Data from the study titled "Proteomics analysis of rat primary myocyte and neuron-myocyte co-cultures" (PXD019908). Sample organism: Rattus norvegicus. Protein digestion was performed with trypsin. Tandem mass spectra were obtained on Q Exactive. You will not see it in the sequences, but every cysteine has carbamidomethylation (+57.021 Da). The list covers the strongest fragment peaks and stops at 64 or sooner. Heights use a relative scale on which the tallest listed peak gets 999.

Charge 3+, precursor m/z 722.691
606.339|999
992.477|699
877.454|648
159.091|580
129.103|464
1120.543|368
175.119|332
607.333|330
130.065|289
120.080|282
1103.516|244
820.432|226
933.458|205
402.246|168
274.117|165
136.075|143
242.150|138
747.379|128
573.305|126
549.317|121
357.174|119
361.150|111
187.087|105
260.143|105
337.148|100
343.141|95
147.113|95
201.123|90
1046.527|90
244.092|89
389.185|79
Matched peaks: 175.119 -> y1, 402.246 -> y3, 549.317 -> y4, 606.339 -> y5, 820.432 -> y7, 877.454 -> y8, 992.477 -> y9, 1120.543 -> y10, 260.143 -> b2, 389.185 -> b3, 573.305 -> b5, 747.379 -> b7, 933.458 -> b8, 1046.527 -> b9, 1103.516 -> y10-NH3, 201.123 -> internal LS, 242.150 -> internal LQ, 244.092 -> internal QD, 274.117 -> internal SW, 343.141 -> internal SSW-H2O, 357.174 -> internal LQD, 361.150 -> internal SSW, 120.080 -> immonium F, 159.091 -> immonium W
Peptide: MKEALSSWLQDGVDGFQVR
Reliability: 99%
Modifications: none | Formula: C95H148N26O30S | Theoretical neutral mass: 2165.0575 Da | Cleavages seen: 13 of 18 | Protein: Amino acid transporter heavy chain SLC3A2 (Slc3a2, Q794F9) | Measured neutral mass: 2165.051 Da | Stretches of unproven order: M1-K2, A4-L5, V13-D14, Q17-V18